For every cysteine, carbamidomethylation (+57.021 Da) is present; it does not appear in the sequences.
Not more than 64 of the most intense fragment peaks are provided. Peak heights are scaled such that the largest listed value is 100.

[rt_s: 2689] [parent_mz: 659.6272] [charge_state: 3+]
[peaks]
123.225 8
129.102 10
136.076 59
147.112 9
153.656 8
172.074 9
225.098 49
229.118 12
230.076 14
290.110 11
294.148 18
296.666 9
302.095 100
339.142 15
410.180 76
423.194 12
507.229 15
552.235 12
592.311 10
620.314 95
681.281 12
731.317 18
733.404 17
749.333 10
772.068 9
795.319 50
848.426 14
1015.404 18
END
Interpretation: SHNAPILDNGYNEEEM(+15.99)K, probability 0.99
Modified residues: oxidation on M16
Elemental formula: C82H125N23O32S
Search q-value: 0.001
Measured neutral mass: 1975.860 Da
Peptide ends: one end was not made by the enzyme
Residues the ladder does not order: S1-H2, G10-Y11
Peaks accounted for:
129.102  y1-18
136.076  Imm-Y
147.112  y1
225.098  b2
229.118  LD internal
230.076  DN internal
294.148  y2
339.142  b3
410.180  b4
423.194  y3
507.229  b5
552.235  y4
620.314  b6
681.281  y5
731.317  y6-64
733.404  b7
795.319  y6
848.426  b8
1015.404  y8

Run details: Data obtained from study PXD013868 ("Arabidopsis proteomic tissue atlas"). The sample analysed here came from Arabidopsis thaliana. Sample details: strain: Columbia-0; genotype: wild type. Proteolysis was carried out with trypsin. Spectra were recorded on Q Exactive HF using HCD fragmentation.